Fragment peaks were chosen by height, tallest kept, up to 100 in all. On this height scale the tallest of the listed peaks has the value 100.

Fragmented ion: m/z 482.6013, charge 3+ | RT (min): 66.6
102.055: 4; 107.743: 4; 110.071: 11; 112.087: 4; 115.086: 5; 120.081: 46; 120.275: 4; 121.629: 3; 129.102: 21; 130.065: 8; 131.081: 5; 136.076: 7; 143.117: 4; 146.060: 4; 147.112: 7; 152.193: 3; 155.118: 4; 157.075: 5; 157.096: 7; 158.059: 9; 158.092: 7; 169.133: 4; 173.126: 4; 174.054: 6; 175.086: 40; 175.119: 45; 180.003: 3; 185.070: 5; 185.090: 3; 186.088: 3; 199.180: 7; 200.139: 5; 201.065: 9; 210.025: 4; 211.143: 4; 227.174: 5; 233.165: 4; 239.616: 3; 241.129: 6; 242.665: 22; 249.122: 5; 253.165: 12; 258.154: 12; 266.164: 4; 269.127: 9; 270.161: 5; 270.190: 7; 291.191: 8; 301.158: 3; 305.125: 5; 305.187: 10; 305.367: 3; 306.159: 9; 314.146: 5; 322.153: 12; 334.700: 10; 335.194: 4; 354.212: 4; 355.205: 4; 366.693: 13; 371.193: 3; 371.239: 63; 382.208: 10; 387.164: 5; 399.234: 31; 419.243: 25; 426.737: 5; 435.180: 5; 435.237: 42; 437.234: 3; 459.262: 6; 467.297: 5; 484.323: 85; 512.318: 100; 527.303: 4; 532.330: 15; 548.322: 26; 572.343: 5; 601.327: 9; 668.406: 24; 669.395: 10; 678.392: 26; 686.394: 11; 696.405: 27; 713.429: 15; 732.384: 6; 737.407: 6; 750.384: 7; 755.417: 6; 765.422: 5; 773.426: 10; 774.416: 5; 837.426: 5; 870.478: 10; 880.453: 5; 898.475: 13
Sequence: LRELPSW[+15.9949]ILM[+15.9949]R
Conf.: highly likely
Monoisotopic mass: 1444.7861 Da
Precursor error: -2.8 ppm
Intensity explained: 53%
Neutral mass: 1444.782 Da
Residues whose order the peaks leave open: L1-R2
Marked peaks: b4 = 512.318, a4 = 484.323, a3 = 371.239, y1 = 175.119, y3 = 435.237, b3 = 399.234, b6 = 696.405, b6-H2O = 678.392, y4 = 548.322, a6 = 668.406, b7 = 898.475, y2 = 322.153, y2-CH4SO = 258.154, b2-NH3 = 253.165, y5-CH4SO = 686.394, a7 = 870.478, b3-NH3 = 382.208, b5++ = 305.187, y6-CH4SO = 773.426, b2 = 270.190, y1-NH3 = 158.092, y6 = 837.426, internal-PSW[+15.9949] = 387.164, y2-NH3 = 305.125, imm. R-NH3 = 112.087, imm. E = 102.055

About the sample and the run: The analysed material came from Rattus norvegicus. Sample conditions: material: cardiac mitochondria; treatment: ex vivo ischemia-reperfusion; medium: hyperglycemic Krebs-Henseleit buffer. The proteins were cleaved with trypsin. The measurements were made on Q Exactive HF.